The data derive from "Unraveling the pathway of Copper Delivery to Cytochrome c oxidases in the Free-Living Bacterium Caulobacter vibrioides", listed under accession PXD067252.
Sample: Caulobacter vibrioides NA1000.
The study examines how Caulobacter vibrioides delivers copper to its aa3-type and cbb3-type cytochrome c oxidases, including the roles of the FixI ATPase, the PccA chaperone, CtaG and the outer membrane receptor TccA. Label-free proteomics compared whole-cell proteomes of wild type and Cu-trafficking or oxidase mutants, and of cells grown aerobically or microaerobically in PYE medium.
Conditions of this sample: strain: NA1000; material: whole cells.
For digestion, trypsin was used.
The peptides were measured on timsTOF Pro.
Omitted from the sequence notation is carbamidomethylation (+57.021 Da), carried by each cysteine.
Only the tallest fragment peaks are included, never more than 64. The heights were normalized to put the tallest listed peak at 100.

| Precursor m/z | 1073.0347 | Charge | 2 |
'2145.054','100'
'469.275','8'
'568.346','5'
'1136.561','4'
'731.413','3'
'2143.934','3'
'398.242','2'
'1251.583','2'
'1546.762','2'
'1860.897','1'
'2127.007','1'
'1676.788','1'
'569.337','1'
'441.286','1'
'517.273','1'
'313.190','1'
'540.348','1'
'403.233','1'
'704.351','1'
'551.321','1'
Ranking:
1) GVQLAVYYDAQHPWNIDR (tentative, 55%)
2) GVQLAVYYDPQHAWNIDR (doubtful, 35%)
Neutral mass: 2144.055 Da
Assigned peaks, taking the likeliest candidate: 313.190: int QLA | 398.242: b4 | 403.233: y3 | 469.275: b5 | 517.273: y4 | 540.348: a6 | 551.321: b6-NH3 | 568.346: b6 | 731.413: b7 | 1136.561: y9 | 1251.583: y10 | 1676.788: y13 | 1860.897: y15 | 2145.054: parent